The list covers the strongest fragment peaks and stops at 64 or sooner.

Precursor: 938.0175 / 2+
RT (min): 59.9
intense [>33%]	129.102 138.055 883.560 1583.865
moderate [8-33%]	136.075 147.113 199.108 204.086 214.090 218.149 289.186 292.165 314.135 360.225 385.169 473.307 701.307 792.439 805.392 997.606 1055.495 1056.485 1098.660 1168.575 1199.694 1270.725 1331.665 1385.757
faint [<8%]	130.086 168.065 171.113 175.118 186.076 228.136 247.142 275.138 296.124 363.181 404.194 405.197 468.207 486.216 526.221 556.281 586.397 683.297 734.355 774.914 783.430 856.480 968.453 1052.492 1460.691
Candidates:
1) YKPTDATTNPSLILAAAK 99%
Error: +2.9 ppm; Matched intensity: 69%; Bond coverage: 14 of 17; Source protein: Transaldolase (DPMN_053772, A0A9D4HP54); Protein positions: 36-53; Neutral mass: 1874.020 Da; Order not shown by the fragments: P3-T4, P10-L12
Assignments: 129.10 y1-18 | 130.09 y1-17 | 136.08 imm Y | 147.11 y1 | 171.11 internal-PT-28 | 199.11 internal-PT | 218.15 y2 | 275.14 b2-17 | 289.19 y3 | 292.17 b2 | 296.12 internal-PTD-18 | 314.14 internal-PTD | 360.23 y4 | 385.17 internal-PTDA | 473.31 y5 | 486.22 internal-PTDAT | 586.40 y6 | 783.43 y16-18^2 | 792.44 y16^2 | 856.48 y17^2 | 883.56 y9 | 997.61 y10 | 1098.66 y11 | 1199.69 y12 | 1270.73 y13 | 1385.76 y14 | 1583.87 y16

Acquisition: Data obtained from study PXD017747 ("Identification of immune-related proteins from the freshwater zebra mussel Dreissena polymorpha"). Taxonomy: Dreissena polymorpha. The enzyme used for digestion was trypsin. Instrument | Q Exactive HF.